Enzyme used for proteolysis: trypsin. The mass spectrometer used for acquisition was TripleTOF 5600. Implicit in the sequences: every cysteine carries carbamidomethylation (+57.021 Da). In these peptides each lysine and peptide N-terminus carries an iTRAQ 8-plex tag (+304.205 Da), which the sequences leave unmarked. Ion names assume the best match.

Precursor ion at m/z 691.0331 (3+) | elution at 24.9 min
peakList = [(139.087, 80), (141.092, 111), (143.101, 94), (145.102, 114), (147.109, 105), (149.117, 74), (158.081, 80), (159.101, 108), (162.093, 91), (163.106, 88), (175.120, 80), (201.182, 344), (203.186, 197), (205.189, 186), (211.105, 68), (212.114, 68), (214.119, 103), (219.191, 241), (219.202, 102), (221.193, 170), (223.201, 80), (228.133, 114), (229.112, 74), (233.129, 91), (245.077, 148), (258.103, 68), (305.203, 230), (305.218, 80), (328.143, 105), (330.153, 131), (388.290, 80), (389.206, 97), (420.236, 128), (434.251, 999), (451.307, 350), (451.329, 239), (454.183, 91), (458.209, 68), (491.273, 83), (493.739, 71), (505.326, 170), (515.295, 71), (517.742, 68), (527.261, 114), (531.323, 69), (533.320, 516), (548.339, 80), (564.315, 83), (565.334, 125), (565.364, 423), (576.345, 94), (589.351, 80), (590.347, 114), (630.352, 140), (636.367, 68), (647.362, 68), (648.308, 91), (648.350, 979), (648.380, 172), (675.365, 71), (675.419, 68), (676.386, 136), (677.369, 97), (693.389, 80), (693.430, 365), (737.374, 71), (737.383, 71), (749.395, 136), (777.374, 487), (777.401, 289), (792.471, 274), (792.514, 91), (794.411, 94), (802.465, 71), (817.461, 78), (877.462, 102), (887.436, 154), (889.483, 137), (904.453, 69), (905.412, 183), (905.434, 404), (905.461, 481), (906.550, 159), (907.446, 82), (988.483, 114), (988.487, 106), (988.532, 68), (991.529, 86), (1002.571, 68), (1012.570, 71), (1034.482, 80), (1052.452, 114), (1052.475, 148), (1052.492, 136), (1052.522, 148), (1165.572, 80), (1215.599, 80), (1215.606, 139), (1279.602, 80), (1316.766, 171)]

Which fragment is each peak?
ion	m/z
y(2) +NK	565.36
y(3) +Q	693.43
b(1) +E	434.25
b(2) +V	533.32
b(3) +D	648.35
b(4) +E	777.40
b(5) +Q	905.46
b(6) +M[Oxidation]	1052.49
b(7) +L	1165.57
b(8) +N	1279.60
y(2)-NH3	548.34
y(3)-NH3	676.39
y(6)-NH3	1002.57
b(3)-H2O	630.35
b(5)-H2O	887.44
b(6)-CH4SO	988.49
b(6)-H2O	1034.48
a(2)	505.33
a(4)	749.40
a(5)	877.46

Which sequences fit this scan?
#1 EVDEQM[Oxidation]LNVQNK | very high, 99%

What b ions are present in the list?
b1, b2, b3, b4, b5, b6, b7 and b8.

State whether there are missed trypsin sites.
Count: 0.

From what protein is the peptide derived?
Tubulin beta chain (TUBB, A0ABI8A0Q5), residues 420 to 431; number of other genes with the same peptide: 2.

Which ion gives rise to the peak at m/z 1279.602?
Assignment for m/z 1279.602: b(8), i.e. the first 8 residues (EVDEQMLN), charge 1+.